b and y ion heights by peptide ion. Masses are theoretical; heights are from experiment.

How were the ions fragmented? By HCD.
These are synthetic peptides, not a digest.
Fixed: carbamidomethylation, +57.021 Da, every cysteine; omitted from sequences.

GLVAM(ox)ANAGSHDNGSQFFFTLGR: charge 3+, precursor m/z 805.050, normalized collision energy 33
1740.809(8.3) <y16+>
1669.772(30.2) <y15+>
1612.750(14.4) <y14+>
1525.718(24.0) <y13+>
1398.607(3.7) <b15+>
1388.659(77.7) <y12+>
1273.632(70.5) <y11+>
1159.589(45.7) <y10+>
1122.019(13.7) <y21++>
1102.568(26.4) <y9+>
1072.484(59.2) <y20++>
1036.966(37.7) <y19++>
1015.536(36.6) <y8+>
963.448(91.7) <y18++>
927.930(46.5) <y17++>
910.905(15.1) <b18++>
887.477(83.3) <y7+>
870.908(42.2) <y16++>
835.390(36.4) <y15++>
806.879(20.5) <y14++>
763.363(41.3) <y13++>
740.409(85.3) <y6+>
593.341(84.0) <y5+>
559.291(2.7) <b6+>
488.254(6.3) <b5+>
446.272(58.4) <y4+>
345.224(29.6) <y3+>
341.218(22.4) <b4+>
270.181(78.6) <b3+>
232.140(35.7) <y2+>
175.119(28.1) <y1+>
171.113(100.0) <b2+>

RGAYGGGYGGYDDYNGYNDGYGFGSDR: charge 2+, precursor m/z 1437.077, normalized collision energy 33
1699.662(13.9) <y15+>
1584.635(20.5) <y14+>
1452.582(5.5) <b14+>
1289.518(38.5) <b13+>
1174.491(34.8) <b12+>
973.401(5.0) <y9+>
858.374(100.0) <y8+>
638.289(4.8) <y6+>
434.199(3.1) <y4+>
175.119(33.0) <y1+>

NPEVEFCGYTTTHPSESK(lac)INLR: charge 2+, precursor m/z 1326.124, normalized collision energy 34
1252.664(34.4) <y10+>
1115.605(100.0) <y9+>
440.214(27.8) <b4+>
341.146(63.3) <b3+>
288.203(16.4) <y2+>
212.103(48.9) <b2+>
175.119(24.7) <y1+>

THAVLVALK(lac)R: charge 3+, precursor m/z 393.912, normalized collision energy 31
805.493(1.0) <b8+>
692.409(5.7) <b7+>
658.425(11.2) <y5+>
621.372(19.8) <b6+>
559.356(100.0) <y4+>
522.303(60.0) <b5+>
488.319(62.1) <y3+>
409.219(43.4) <b4+>
386.258(0.3) <y6++>
375.235(42.2) <y2+>
329.716(2.0) <y5++>
311.190(3.3) <b6++>
310.151(22.3) <b3+>
280.182(13.0) <y4++>
244.663(6.7) <y3++>
239.114(19.9) <b2+>
175.119(39.3) <y1+>

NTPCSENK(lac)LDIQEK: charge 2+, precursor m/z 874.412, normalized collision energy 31
1275.643(78.2) <y10+>
1188.611(34.9) <y9+>
1059.568(27.6) <y8+>
945.525(47.0) <y7+>
803.299(1.7) <b7+>
745.409(37.7) <y6+>
638.325(2.3) <y10++>
632.325(98.1) <y5+>
530.288(9.5) <y8++>
517.298(61.2) <y4+>
404.214(22.2) <y3+>
313.151(24.0) <b3+>
276.155(57.0) <y2+>
216.098(100.0) <b2+>
147.113(53.8) <y1+>

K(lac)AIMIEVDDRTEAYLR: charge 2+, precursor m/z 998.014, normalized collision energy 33
1820.910(54.6) <b15+>
1707.826(100.0) <b14+>
1544.762(46.7) <b13+>
1473.725(68.1) <b12+>
1138.549(62.9) <y9+>
857.480(31.6) <b7+>
854.417(13.1) <b14++>
772.885(13.1) <b13++>
758.412(8.1) <b6+>
569.778(18.2) <y9++>
516.285(45.2) <b4+>
385.245(15.1) <b3+>
272.160(4.7) <b2+>
175.119(14.5) <y1+>

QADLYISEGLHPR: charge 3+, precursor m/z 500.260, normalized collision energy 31
1071.558(3.6) <y9+>
977.457(0.5) <b9+>
908.495(19.0) <y8+>
795.411(100.0) <y7+>
791.393(0.7) <b7+>
708.379(28.9) <y6+>
704.361(0.6) <b6+>
685.857(1.2) <y12++>
650.338(0.6) <y11++>
614.304(0.4) <b11++>
592.825(1.4) <y10++>
591.277(5.9) <b5+>
579.336(57.9) <y5+>
536.283(16.5) <y9++>
522.315(17.5) <y4+>
454.751(20.8) <y8++>
428.214(3.6) <b4+>
409.231(37.3) <y3+>
398.209(39.6) <y7++>
354.693(5.2) <y6++>
315.130(4.1) <b3+>
290.172(17.2) <y5++>
272.172(60.9) <y2+>
261.661(2.5) <y4++>
205.119(10.1) <y3++>
200.103(11.0) <b2+>
175.119(15.3) <y1+>

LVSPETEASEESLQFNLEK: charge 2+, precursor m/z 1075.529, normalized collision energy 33
1937.897(7.1) <y17+>
1850.865(15.7) <y16+>
1753.813(12.1) <y15+>
1624.770(38.6) <y14+>
1523.722(38.6) <y13+>
1394.680(100.0) <y12+>
1323.643(92.4) <y11+>
1236.611(40.7) <y10+>
1107.568(52.1) <y9+>
1043.489(6.1) <b10+>
978.525(48.7) <y8+>
969.452(4.4) <y17++>
925.936(26.7) <y16++>
891.493(22.6) <y7+>
778.409(45.3) <y6+>
756.377(7.3) <b7+>
697.844(5.4) <y12++>
650.351(72.5) <y5+>
503.282(41.5) <y4+>
389.239(26.0) <y3+>
300.192(20.0) <b3+>
276.155(16.7) <y2+>
213.160(42.2) <b2+>
147.113(26.1) <y1+>

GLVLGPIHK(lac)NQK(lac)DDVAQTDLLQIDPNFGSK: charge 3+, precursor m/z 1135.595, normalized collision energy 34
1958.034(2.7) <b17+>
1829.976(4.6) <b16+>
1758.938(4.8) <b15+>
1659.870(8.4) <b14+>
1646.838(4.6) <y15+>
1544.843(3.2) <b13+>
1511.759(40.8) <y26++>
1447.743(9.4) <y13+>
1429.816(3.7) <b12+>
1346.695(6.9) <y12+>
1231.668(6.6) <y11+>
1229.700(4.9) <b11+>
1118.584(15.4) <y10+>
1101.641(6.4) <b10+>
1087.558(6.1) <b19++>
1005.500(16.9) <y9+>
988.484(38.2) <y18++>
987.599(5.9) <b9+>
915.491(3.6) <b16++>
877.441(23.7) <y8+>
830.439(4.8) <b14++>
823.923(2.4) <y15++>
787.482(2.9) <b8+>
764.357(23.6) <y7+>
649.330(100.0) <y6+>
552.278(4.2) <y5+>
438.235(14.9) <y4+>
383.265(3.3) <b4+>
291.166(10.7) <y3+>
270.181(23.1) <b3+>
234.145(2.7) <y2+>
171.113(8.2) <b2+>
147.113(5.6) <y1+>

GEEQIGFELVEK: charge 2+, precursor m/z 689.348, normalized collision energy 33
1191.626(7.9) <y10+>
934.524(33.2) <y8+>
821.440(100.0) <y7+>
764.419(13.6) <y6+>
617.350(15.0) <y5+>
557.257(6.4) <b5+>
488.308(16.8) <y4+>
444.173(14.9) <b4+>
375.224(21.0) <y3+>
316.114(22.1) <b3+>
276.155(19.7) <y2+>
187.071(41.5) <b2+>
147.113(29.7) <y1+>